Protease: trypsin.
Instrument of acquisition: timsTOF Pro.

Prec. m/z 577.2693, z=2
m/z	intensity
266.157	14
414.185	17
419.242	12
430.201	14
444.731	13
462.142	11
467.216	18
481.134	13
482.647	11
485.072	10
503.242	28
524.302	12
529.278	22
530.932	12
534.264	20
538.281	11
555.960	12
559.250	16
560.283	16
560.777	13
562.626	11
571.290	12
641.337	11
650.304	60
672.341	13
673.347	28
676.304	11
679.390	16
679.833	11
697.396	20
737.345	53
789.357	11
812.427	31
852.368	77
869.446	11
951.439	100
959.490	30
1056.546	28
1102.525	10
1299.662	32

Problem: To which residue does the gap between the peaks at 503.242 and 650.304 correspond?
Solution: Difference 147.062, in line with phenylalanine (F) (residue mass 147.068).

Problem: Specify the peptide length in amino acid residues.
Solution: 10 amino acid residues.

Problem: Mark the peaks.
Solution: 951.439: y8 | 852.368: y7 | 650.304: y5 | 737.345: y6 | 503.242: y4 | 467.216: y8-H2O++

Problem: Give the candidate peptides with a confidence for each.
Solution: TTVDSFC(+57.02)PAR (near certain)